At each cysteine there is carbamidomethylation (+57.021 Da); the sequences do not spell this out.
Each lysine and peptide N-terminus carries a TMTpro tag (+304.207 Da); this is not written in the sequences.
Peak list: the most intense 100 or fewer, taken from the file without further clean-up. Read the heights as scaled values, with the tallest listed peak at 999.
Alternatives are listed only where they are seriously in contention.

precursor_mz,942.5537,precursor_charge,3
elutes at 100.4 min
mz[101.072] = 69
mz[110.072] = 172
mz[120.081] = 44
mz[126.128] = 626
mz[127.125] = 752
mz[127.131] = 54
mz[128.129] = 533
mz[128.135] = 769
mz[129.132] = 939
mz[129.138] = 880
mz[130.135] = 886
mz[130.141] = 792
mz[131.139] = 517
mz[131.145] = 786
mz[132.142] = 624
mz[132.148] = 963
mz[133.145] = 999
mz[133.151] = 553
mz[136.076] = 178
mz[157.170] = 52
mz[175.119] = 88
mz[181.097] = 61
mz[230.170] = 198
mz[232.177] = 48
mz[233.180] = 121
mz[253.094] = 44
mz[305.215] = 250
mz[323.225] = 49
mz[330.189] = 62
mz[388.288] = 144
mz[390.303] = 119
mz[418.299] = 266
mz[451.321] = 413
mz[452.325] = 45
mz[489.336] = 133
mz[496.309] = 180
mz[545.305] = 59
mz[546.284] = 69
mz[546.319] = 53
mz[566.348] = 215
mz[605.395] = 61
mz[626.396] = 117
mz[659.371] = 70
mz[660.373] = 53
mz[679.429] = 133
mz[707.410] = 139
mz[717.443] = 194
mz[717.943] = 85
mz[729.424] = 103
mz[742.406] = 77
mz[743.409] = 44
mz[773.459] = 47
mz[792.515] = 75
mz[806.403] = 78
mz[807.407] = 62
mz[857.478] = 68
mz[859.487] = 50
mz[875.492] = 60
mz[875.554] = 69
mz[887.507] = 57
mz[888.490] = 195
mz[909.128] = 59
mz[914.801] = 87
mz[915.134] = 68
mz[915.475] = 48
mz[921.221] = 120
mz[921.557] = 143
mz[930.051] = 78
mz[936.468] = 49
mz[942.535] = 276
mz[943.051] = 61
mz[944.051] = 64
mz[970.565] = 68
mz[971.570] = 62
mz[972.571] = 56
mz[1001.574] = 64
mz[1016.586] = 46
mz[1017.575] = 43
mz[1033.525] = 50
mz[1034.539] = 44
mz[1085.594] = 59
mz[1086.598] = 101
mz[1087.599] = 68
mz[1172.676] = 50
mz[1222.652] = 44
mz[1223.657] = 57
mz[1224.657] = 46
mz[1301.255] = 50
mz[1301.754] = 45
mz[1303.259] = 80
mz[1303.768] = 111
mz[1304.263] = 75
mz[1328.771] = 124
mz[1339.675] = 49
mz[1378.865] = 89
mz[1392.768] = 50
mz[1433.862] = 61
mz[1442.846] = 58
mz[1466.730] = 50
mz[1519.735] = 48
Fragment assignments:
y_1 +K 451.321
y_2 +D 566.348
y_3 +L 679.429
y_4 +L 792.515
y_9 1392.768
b_1 +I 418.299
b_2 +A 489.336
b_3 +H 626.396
b_4 +F 773.459
b_5 +D 888.490
b_6 +L 1001.574
b_7 +K 1433.862
b_7++ 717.443
b_10++ +PEN 887.507
b_12++ +IM[Oxidation] 1017.575
y_5-CH4SO 875.554
y_9-CH4SO 1328.771
a_1 390.303
prec-CH4SO+++ 921.221
imm H 110.072
imm F 120.081
tag ion 305.215
tag reporter 126.128
tag reporter 127.125
tag reporter 127.131
tag reporter 128.129
tag reporter 128.135
tag reporter 129.132
tag reporter 129.138
tag reporter 130.135
tag reporter 130.141
tag reporter 131.139
tag reporter 131.145
tag reporter 132.142
tag reporter 132.148
tag reporter 133.145
tag reporter 133.151
y_1 isotope 452.325
b_7++ isotope 717.943
prec-CH4SO+++ isotope 921.557
Candidate: IAHFDLKPENIM[Oxidation]LLDK - 99%
PTMs: oxidation on M12
Calculated monoisotopic mass: 2824.6343 Da
Precursor mass error: +1.8 ppm
Precursor neutral mass: 2824.639 Da
Stretches of unproven order: P8-N10, I11-M12

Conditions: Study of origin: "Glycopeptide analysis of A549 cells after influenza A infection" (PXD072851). Host proteins cross-linked to influenza A haemagglutinin were knocked down by siRNA in A549 cells, and the effect on the host proteome and on haemagglutinin glycosylation after infection was measured. Full proteome and glycopeptide-enriched samples were TMT-labelled, pooled and pre-fractionated before LC-MS/MS; these runs are full-proteome fractions of one TMT set. The sample: organism: Homo sapiens; influenza A virus; strain: A549; material: cells; fraction: F14. Proteolysis was carried out with trypsin. Note that fragmentation was by HCD.